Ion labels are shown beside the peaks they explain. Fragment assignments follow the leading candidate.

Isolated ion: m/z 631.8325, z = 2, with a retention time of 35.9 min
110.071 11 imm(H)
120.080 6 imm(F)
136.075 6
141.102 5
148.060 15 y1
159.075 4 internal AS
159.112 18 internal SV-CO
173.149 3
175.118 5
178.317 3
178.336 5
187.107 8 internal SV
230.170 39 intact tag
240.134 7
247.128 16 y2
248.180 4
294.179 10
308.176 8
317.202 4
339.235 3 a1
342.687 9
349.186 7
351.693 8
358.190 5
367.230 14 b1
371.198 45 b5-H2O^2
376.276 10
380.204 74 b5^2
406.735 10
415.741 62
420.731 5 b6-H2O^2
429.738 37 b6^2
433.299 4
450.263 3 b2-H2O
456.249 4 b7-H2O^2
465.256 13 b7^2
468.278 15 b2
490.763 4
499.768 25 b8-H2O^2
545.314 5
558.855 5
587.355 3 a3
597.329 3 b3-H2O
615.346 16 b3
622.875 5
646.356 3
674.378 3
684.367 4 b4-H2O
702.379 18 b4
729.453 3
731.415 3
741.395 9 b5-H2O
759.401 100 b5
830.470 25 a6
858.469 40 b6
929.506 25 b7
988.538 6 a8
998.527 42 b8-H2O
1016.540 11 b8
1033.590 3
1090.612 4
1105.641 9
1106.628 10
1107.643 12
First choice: [TMT6plex]-HTFSGVASVE (confident)
Modified residues: a TMT 6/10/11-plex tag on the N-terminus
Chemical formula: C53[13C]4H88N13[15N]O18
Error: -0.1 ppm
Cleavages seen: 9 of 9
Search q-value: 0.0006
From protein: Alpha-2-HS-glycoprotein (AHSG, P12763)
Residues: 313-322
Order not fixed by the main ion series: none

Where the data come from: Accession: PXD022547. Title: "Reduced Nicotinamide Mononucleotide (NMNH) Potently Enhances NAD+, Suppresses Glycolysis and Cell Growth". The sample was obtained from Homo sapiens. Recorded for this sample: material: cultured cells. The proteins had been digested by trypsin. Setup: Orbitrap Fusion Lumos, HCD.